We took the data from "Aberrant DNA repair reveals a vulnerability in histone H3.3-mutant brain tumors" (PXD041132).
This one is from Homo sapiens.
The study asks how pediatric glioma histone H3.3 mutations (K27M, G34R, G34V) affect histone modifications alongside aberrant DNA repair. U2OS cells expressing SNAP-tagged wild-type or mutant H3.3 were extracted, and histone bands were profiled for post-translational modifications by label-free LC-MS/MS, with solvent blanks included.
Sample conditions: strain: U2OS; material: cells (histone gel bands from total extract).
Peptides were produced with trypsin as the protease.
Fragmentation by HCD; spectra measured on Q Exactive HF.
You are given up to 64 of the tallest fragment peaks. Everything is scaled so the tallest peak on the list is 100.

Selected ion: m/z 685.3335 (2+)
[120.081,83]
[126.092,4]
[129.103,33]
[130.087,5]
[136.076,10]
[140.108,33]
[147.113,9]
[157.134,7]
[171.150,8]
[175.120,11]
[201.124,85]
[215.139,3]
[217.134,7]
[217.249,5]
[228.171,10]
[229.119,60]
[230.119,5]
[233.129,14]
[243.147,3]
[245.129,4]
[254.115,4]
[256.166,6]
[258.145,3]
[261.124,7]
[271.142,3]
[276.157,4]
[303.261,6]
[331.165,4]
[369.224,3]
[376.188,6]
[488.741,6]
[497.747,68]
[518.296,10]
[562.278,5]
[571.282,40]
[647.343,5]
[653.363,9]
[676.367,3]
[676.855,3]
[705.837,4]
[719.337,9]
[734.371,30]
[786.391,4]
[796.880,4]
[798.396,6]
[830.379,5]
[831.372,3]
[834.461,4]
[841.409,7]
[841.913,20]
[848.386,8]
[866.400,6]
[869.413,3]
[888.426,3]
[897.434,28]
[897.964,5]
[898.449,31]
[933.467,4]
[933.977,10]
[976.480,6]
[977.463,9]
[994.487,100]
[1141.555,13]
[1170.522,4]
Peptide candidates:
1. DIFPYSENKEK - 99%
Elemental formula: C62H92N14O21; Calculated mass: 1368.6561 Da; Precursor error: -2.7 ppm; Measured neutral mass: 1368.652 Da
Labelled peaks:
mz,ion
120.08,imm(F)
129.10,y1-H2O
130.09,y1-NH3
136.08,imm(Y)
147.11,y1
201.12,a2
217.13,int(FP-CO)
229.12,b2
233.13,int(PY-CO)
243.15,int(NK)
245.13,int(FP)
258.15,y2-H2O
261.12,int(PY)
276.16,y2
376.19,b3
488.74,y8-H2O(2+)
497.75,y8(2+)
518.30,y4
562.28,y9-H2O(2+)
571.28,y9(2+)
647.34,y5
719.34,int(PYSENK)
734.37,y6
897.43,y7
976.48,y8-H2O
977.46,y8-NH3
994.49,y8
1141.56,y9